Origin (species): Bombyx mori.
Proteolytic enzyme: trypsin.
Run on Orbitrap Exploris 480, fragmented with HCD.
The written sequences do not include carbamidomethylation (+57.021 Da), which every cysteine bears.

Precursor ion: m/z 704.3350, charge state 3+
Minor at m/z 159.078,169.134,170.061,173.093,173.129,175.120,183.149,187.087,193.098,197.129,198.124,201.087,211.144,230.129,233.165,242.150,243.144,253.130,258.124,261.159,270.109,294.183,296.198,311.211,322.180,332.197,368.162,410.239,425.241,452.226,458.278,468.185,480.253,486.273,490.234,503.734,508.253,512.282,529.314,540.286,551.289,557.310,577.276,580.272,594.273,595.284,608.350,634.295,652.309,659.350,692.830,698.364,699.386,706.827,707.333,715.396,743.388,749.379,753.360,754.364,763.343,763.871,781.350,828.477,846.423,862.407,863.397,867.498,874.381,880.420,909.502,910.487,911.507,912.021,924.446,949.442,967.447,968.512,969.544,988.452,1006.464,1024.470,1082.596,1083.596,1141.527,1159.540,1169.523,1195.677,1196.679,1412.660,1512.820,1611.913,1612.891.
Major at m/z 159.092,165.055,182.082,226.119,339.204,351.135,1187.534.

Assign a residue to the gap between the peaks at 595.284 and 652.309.
A gap of 57.025 fits glycine (G), residue mass 57.021.

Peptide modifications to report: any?
Nope.

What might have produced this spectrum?
EALGHSGEVSGYPQLFAWY, probability 0.99

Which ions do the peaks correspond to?
ion	m/z
immonium W	159.092
a2	173.093
y1	182.082
internal PQ-CO	198.124
b2	201.087
internal PQ	226.119
internal AW-CO	230.129
internal LF-CO	233.165
internal QL	242.150
internal AW	258.124
internal LF	261.159
internal LFA	332.197
internal PQL	339.204
y2	368.162
internal PQLF	486.273
b11-H2O^2	503.734
b5	508.253
internal PQLFA	557.310
b6-H2O	577.276
b12^2	594.273
b6	595.284
b7-H2O	634.295
b7	652.309
b14^2	706.827
b14^2 isotope	707.333
internal PQLFAW	743.388
b15-H2O^2	754.364
b8-H2O	763.343
b8	781.350
b9-H2O	862.407
b9	880.420
b10-H2O	949.442
b10	967.447
b11-H2O	1006.464
b11	1024.470
a12	1159.540
b12-H2O	1169.523
b12	1187.534
b14	1412.660

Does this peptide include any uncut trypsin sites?
Count: 0.

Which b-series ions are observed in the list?
b2, b5, b6, b7, b8, b9, b10, b11, b12 and b14.